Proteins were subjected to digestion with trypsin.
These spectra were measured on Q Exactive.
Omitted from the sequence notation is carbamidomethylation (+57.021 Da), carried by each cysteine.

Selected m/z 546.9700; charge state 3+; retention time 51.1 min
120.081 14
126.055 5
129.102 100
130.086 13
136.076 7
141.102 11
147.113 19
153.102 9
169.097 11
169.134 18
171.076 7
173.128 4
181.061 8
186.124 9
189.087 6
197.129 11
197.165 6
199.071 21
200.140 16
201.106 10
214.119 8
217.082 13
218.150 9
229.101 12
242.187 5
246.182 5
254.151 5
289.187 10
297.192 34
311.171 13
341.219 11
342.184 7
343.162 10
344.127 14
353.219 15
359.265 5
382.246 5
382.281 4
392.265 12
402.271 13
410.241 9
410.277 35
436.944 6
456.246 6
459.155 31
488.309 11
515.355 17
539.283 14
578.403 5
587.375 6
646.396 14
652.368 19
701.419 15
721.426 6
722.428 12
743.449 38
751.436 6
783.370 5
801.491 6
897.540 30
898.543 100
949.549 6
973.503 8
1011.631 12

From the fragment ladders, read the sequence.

Precursor neutral mass is 1637.888 Da (m/z 546.9700, charge state 3+).

y ladder, read from the C-terminal end, beginning with water plus a proton (19.018):
y1 147.113: +128.095 = K
y2 218.150: +71.037 = A
y3 289.187: +71.037 = A
y4 402.271: +113.084 = L/I
y5 515.355: +113.084 = L/I
y6 646.396: +131.041 = M
y7 743.449: +97.053 = P
y9 973.503: +230.054 = perhaps D + D
Spacing between the final y ion and MH+: 665.39 = an unread stretch

Reading, N- to C-terminus: <gap 665.39><gap 230.054>PMLLAAK (unresolved stretches are given as masses). Any L could be I.

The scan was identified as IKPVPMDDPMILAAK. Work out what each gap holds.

IKPVPM accounts for the 665.39 gap (calc. 665.393).
DD accounts for the 230.054 gap (calc. 230.054).
Calculated mass 1637.888 Da; observed 1637.888 Da.

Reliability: 99%
Peak annotations:
  129.102 y1-H2O
  130.086 y1-NH3
  147.113 y1
  200.140 y2-H2O
  218.150 y2
  242.187 b2
  289.187 y3
  402.271 y4
  515.355 y5
  646.396 y6
  743.449 y7
  973.503 y9
Probable second peptide in the scan: ESIPAKIPVNVELVK (3+, m/z 546.00): b2 217.082, y2 246.182, y3 359.265, y4 488.309, y5 587.375, y6 701.419, y8 897.540